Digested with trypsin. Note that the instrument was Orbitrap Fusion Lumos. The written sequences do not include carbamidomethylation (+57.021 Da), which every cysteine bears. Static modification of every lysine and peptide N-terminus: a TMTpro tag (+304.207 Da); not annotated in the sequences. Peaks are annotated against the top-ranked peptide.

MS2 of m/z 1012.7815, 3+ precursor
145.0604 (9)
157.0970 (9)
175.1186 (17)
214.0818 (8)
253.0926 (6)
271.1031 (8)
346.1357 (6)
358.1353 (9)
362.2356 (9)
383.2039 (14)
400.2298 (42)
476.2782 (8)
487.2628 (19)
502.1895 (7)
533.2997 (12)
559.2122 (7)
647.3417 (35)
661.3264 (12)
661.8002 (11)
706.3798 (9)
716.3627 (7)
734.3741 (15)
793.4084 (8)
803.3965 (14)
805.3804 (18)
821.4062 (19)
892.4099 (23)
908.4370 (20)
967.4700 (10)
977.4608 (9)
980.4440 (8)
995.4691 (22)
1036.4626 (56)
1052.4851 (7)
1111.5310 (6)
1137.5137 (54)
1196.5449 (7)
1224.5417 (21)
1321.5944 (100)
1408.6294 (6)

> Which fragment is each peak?
- y1 +R, 175.1186
- y4 +PGA, 400.2298
- y5 +S, 487.2628
- y7 +SS, 661.3264
- y9 +GS, 805.3804
- y10 +S, 892.4099
- y12 +GS, 1036.4626
- y13 +T, 1137.5137
- y14 +S, 1224.5417
- y15 +P, 1321.5944
- y16 +S, 1408.6294
- b1 +G, 362.2356
- b3 +GG, 476.2782
- b4 +G, 533.2997
- b5 +N, 647.3417
- b6 +S, 734.3741
- b7 +S, 821.4062
- b8 +S, 908.4370
- b9 +S, 995.4691
- b10 +G, 1052.4851
- b12 +SG, 1196.5449
- y4-NH3, 383.2039
- b6-H2O, 716.3627
- b7-H2O, 803.3965
- b9-H2O, 977.4608
- a6, 706.3798
- a7, 793.4084
- a9, 967.4700
- SG internal, 145.0604
- GNSS internal, 346.1357

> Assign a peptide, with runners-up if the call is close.
  GGGGNSSSSGSGSGSGSGSPSTGSSGSSSSPGAR, 99%

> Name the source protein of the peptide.
Aspartyl/asparaginyl beta-hydroxylase (Asph, Q8BSY0), residues 9 to 42.

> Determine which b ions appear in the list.
b1, b3, b4, b5, b6, b7, b8, b9, b10 and b12.

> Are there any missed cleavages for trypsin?
Missed cleavages: none.

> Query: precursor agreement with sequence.
The calculated m/z comes out at 1012.7813, for an error of +0.2 ppm.